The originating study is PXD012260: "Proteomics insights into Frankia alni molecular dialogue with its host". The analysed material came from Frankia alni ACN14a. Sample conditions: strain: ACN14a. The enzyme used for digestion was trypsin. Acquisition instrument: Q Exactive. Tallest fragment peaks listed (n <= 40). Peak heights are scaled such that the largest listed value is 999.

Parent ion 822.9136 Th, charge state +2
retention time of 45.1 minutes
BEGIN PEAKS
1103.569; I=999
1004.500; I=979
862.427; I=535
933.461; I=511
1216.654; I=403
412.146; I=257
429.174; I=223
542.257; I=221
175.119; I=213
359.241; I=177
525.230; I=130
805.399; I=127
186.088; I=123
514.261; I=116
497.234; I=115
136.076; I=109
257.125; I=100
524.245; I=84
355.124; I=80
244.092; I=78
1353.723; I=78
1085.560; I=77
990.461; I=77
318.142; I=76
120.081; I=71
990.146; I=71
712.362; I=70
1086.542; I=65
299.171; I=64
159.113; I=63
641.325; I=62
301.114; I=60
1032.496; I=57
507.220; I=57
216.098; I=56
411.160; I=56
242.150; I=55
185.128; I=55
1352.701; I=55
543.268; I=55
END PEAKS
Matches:
- N[+0.9840]GAGQIVAAGTTEDLAR (prob. 95%)
Mods: deamidation on N1
Monoisotopic mass: 1643.8115 Da
Mass error: +0.7 ppm
Intensity explained: 86%
Cleavages seen: 10 of 16
Protein: [acyl-carrier-protein] S-malonyltransferase (FRAAL5668, Q0RE14)
Position in protein: 159-175
Species: Frankia alni
Order not fixed by the main ion series: N1-A3, T11-D14, L15-A16
Ion assignments: [(175.119, "y1"), (185.128, "int(LA)"), (186.088, "int(GQ)"), (216.098, "a3"), (242.150, "int(QI)"), (244.092, "b3"), (257.125, "int(AGQ)"), (299.171, "int(GQI)"), (301.114, "b4"), (359.241, "y3"), (411.160, "b5-H2O"), (412.146, "b5-NH3"), (429.174, "b5"), (514.261, "a6"), (524.245, "b6-H2O"), (525.230, "b6-NH3"), (542.257, "b6"), (641.325, "b7"), (712.362, "b8"), (805.399, "y7"), (862.427, "y8"), (933.461, "y9"), (1004.500, "y10"), (1085.560, "y11-H2O"), (1086.542, "y11-NH3"), (1103.569, "y11"), (1216.654, "y12")]